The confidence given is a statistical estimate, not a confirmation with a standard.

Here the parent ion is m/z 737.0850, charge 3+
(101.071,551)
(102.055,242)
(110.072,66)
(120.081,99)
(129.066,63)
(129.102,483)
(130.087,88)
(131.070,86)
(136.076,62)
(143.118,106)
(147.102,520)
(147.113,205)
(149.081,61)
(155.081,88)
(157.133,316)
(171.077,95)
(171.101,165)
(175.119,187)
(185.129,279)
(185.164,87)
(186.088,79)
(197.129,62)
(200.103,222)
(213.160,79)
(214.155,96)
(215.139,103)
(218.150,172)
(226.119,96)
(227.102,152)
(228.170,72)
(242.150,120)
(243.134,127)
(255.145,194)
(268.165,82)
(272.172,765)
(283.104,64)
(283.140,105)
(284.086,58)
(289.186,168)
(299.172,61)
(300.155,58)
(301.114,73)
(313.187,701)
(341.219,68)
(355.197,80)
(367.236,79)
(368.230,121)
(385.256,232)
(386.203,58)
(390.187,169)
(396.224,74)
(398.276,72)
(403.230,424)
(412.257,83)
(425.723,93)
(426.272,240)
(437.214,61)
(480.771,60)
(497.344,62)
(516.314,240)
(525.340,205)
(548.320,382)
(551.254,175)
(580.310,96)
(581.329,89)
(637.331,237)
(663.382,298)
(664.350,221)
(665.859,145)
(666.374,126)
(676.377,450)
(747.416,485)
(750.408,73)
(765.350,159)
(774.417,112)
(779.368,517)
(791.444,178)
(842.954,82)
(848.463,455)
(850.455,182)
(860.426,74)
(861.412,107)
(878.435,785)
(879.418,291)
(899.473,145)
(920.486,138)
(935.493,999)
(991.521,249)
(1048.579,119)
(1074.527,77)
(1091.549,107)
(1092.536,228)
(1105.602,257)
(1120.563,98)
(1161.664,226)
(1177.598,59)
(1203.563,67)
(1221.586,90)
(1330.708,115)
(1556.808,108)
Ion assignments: 175.119 = y1, 272.172 = y2, 385.256 = y3, 548.320 = y4, 676.377 = y5, 747.416 = y6, 848.463 = y7, 935.493 = y8, 1048.579 = y9, 1105.602 = y10, 1330.708 = y13, 665.859 = y13++, 1556.808 = y15, 842.954 = y16++, 185.129 = b2, 313.187 = b3, 426.272 = b4, 525.340 = b5, 1161.664 = b12, 581.329 = b12++, 255.145 = y2-NH3, 368.230 = y3-NH3, 580.310 = y11-NH3++, 367.236 = b7-NH3++, 157.133 = a2, 398.276 = a4, 497.344 = a5, 186.088 = GAG internal, 226.119 = PGA internal, 242.150 = AGL internal, 283.140 = PGAG internal, 299.172 = GAGL internal, 341.219 = QLV internal, 355.197 = KPE internal, 396.224 = PGAGL internal, 412.257 = AQLV internal, 101.071 = imm(Q), 102.055 = imm(E), 136.076 = imm(Y)
Peptide candidates: {"LAQLVKPEPGAGLSTAQYLPR": 0.99}
Modified residues: none; Chemical formula: C100H165N27O29; Calculated mass: 2208.2267 Da; Precursor mass error: +2.9 ppm; Bonds covered: 16 of 20; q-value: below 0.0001; Protein match: PF6 protein (CHLRE_10g434400v5, Q9ATK5); Protein positions: 1737-1757; Taxon: Chlamydomonas reinhardtii; Order not shown by the fragments: L1-A2, P7-E8, P9-A11
Probable second peptide in the scan: LGEHNIDVLEGNEQFINAAK, 3+, precursor 737.71. Ions: 147.113 = y1, 218.150 = y2, 289.186 = y3, 300.155 = b3, 403.230 = y4, 437.214 = b4, 516.314 = y5, 551.254 = b5, 663.382 = y6, 779.368 = b7, 791.444 = y7, 878.435 = b8, 920.486 = y8, 991.521 = b9, 1091.549 = y10, 1120.563 = b10

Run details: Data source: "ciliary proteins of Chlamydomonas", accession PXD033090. The biological material was derived from Chlamydomonas reinhardtii. The study asks how different transition zone proteins control the protein composition of cilia in Chlamydomonas reinhardtii. Cilia were isolated from wild type and three transition zone mutants (tctn1, cep290, nphp4) and profiled by label-free proteomics. Sample conditions: strain: 21gr (CC-1690, mt+); genotype: wild type; material: cilia. Enzymatic digestion was performed using trypsin. Which instrument and fragmentation? Q Exactive HF and HCD.